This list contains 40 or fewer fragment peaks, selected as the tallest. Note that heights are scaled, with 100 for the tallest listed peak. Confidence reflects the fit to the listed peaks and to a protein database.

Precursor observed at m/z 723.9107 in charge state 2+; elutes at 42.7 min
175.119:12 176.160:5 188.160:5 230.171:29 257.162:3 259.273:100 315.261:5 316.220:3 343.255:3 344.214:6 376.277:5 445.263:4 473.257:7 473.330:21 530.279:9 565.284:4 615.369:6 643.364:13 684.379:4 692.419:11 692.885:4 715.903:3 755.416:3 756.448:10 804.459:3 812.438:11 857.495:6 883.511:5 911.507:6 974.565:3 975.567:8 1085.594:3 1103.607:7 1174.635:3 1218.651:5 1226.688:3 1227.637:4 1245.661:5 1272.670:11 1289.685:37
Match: (tmt)-NEGILTSTGAVR (very high)
Molecular formula: C58[13C]4H108N17[15N]O21
Theoretical neutral mass: 1445.8041 Da
Mass error: +1.9 ppm
Intensity explained: 31%
Backbone bonds with an ion: 7 of 11
Protein's organism: Bacillus subtilis
Measured neutral mass: 1445.807 Da
Order taken from the database: S7-V11
Marked peaks:
m/z 175.119: y1
m/z 804.459: y8
m/z 974.565: y10
m/z 1103.607: y11
m/z 344.214: b1
m/z 473.257: b2
m/z 530.279: b3
m/z 643.364: b4
m/z 756.448: b5
m/z 857.495: b6
m/z 257.162: y2-NH3
m/z 1085.594: y11-H2O
m/z 316.220: a1
m/z 445.263: a2
m/z 615.369: a4
m/z 230.171: tag ion

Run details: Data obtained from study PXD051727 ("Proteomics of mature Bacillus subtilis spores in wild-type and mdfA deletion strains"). The sample material stems from Bacillus subtilis PY79. Sample conditions: strain: PY79; material: mature spores; extract: high pH reversed-phase peptide fraction; fraction: 3. Enzymatic digestion was performed using trypsin. The spectra were recorded on Orbitrap Fusion.